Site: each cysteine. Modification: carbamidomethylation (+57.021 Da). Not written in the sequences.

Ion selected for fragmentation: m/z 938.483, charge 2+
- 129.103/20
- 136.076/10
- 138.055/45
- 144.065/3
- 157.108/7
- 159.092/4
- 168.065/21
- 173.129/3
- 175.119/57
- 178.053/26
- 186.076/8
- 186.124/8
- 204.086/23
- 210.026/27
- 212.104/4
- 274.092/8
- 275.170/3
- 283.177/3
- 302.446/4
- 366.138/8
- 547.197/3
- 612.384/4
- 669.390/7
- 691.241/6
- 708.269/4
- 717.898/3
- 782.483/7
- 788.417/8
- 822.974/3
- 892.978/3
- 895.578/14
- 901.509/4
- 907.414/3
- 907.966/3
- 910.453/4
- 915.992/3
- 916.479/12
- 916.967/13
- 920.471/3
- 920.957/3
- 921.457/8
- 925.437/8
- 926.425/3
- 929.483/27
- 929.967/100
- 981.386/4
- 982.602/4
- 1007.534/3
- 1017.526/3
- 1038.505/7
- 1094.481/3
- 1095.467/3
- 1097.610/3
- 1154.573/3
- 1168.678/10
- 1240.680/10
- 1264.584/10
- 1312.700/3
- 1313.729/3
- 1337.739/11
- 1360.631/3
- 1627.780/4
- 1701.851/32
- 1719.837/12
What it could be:
#1 RLTLQGIISWGSGCGDR [probable]
Modified residues: only the fixed ones | Formula: C79H130N26O25S | Monoisotopic mass: 1874.9421 Da | Matched intensity: 45% | Backbone bonds with an ion: 7 of 16 | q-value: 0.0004 | Source protein: Coagulation factor XII (F12, P00748) | Position in protein: 577-593 | Order not shown by the fragments: L2-Q5, G6-I7, G11-D16
Ion assignments:
* 157.108 = y1-H2O
* 159.092 = immonium W
* 175.119 = y1
* 547.197 = y5-NH3
* 612.384 = b5
* 691.241 = y7-NH3
* 708.269 = y7
* 782.483 = b7
* 895.578 = b8
* 929.483 = p-H2O²⁺
* 929.967 = p-NH3²⁺
* 981.386 = y9
* 982.602 = b9
* 1094.481 = y10
* 1168.678 = b10
* 1264.584 = y12
* 1701.851 = b16
* 1719.837 = y16

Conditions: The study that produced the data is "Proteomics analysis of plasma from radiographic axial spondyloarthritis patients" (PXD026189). The sample material stems from Homo sapiens. Conditions of this sample: material: depleted plasma; treatment: adalimumab; clinical group: axial spondyloarthritis, non-responder. Proteolysis was carried out with trypsin. The mass spectrometer was Q Exactive HF.